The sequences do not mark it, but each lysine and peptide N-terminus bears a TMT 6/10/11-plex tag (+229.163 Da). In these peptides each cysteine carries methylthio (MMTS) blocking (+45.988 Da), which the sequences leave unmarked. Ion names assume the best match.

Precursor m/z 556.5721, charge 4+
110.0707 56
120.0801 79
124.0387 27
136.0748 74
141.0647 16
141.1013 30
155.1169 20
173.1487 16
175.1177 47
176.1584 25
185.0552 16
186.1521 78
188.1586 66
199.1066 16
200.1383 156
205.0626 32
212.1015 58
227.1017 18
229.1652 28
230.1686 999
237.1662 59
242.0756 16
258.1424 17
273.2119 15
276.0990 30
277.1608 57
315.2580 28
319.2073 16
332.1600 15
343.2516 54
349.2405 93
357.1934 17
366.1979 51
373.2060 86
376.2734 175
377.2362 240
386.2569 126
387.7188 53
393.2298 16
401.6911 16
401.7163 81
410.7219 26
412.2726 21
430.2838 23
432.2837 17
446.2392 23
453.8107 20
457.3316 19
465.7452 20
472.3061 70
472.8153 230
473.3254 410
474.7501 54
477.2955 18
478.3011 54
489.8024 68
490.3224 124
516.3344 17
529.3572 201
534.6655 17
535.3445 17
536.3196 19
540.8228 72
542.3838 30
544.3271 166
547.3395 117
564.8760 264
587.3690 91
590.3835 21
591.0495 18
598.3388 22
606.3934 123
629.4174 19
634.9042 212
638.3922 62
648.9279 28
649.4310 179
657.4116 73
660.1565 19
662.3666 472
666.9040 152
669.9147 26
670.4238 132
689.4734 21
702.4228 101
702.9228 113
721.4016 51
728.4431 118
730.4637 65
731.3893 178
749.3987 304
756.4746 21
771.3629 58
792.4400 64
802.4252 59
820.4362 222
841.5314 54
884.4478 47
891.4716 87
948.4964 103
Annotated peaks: 120.0801 immonium F, 205.0626 internal GM(ox), 212.1015 internal NP, 230.1686 tag ion, 237.1662 y2 2+, 276.0990 internal AGM(ox), 332.1600 internal M(ox)AI, 349.2405 a1, 376.2734 y1, 377.2362 b1, 472.3061 b2-H2O, 472.8153 y4 2+, 473.3254 y2, 490.3224 b2, 529.3572 y5 2+, 542.3838 internal AIK, 547.3395 b3, 564.8760 y6 2+, 587.3690 y3, 606.3934 y7-CH4SO 2+, 634.9042 y8-CH4SO 2+, 638.3922 y7 2+, 662.3666 b4, 666.9040 y8 2+, 670.4238 y9-CH4SO 2+, 702.4228 y9 2+, 702.9228 y9 2+ isotope, 721.4016 a5, 731.3893 b5-H2O, 749.3987 b5, 792.4400 a6, 802.4252 b6-H2O, 820.4362 b6, 891.4716 b7, 948.4964 b8
Putative peptide: FLGDSAAGM(ox)AIKNPK
Conf.: firm, 99%
Alternative assignments: none in contention
Chemical formula: C91[13C]12H170N21[15N]3O27S; Calculated mass: 2222.2702 Da; Explained intensity: 67%; Cleavages seen: 14 of 14; Residues the ladder does not order: none

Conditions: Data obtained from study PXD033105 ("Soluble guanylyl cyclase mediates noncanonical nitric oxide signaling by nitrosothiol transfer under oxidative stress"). The study covers Mus musculus and Rattus norvegicus. Digestion was done with trypsin. Note that the instrument was Q Exactive HF.